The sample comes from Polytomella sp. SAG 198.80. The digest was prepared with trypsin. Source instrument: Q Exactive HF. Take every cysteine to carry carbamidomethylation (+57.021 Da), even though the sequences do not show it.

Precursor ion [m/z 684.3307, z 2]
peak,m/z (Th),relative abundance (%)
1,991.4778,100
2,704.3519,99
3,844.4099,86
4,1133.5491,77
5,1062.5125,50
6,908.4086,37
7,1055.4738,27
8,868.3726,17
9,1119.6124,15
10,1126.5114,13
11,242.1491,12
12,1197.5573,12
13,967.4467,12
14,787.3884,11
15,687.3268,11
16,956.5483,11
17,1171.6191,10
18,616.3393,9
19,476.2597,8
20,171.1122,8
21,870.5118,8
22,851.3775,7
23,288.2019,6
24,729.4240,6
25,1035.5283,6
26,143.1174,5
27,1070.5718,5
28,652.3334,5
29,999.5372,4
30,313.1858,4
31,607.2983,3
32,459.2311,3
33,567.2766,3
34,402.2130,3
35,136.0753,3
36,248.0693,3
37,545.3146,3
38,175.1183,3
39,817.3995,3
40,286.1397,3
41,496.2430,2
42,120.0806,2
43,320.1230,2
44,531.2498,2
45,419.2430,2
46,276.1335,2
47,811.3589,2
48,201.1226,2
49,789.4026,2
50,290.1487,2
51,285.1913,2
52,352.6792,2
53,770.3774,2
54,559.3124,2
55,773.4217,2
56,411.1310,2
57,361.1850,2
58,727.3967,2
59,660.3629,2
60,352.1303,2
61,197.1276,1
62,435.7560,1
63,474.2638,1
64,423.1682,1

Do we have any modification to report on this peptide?
Modified: yes (oxidation on M7).

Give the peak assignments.
- 120.0806: Imm-F
- 143.1174: a(2)
- 171.1122: b(2)
- 175.1183: y(1)
- 242.1491: b(3)
- 276.1335: internal AFG
- 285.1913: a(4)
- 290.1487: internal AAF
- 313.1858: b(4)
- 352.1303: internal FGM[Oxidation]
- 352.6792: y(6)²⁺
- 402.2130: y(3)-NH3
- 419.2430: y(3)
- 423.1682: internal AFGM[Oxidation]
- 459.2311: y(4)-NH3
- 476.2597: y(4)
- 607.2983: y(5)
- 652.3334: p-CH4SO²⁺
- 687.3268: y(6)-NH3
- 704.3519: y(6)
- 787.3884: y(7)-CH4SO
- 844.4099: y(8)-CH4SO
- 908.4086: y(8)
- 991.4778: y(9)-CH4SO
- 1055.4738: y(9)
- 1062.5125: y(10)-CH4SO
- 1126.5114: y(10)
- 1133.5491: y(11)-CH4SO
- 1197.5573: y(11)

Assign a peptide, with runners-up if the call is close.
AVAAFGM[Oxidation]PMGPFR (prob. 99%)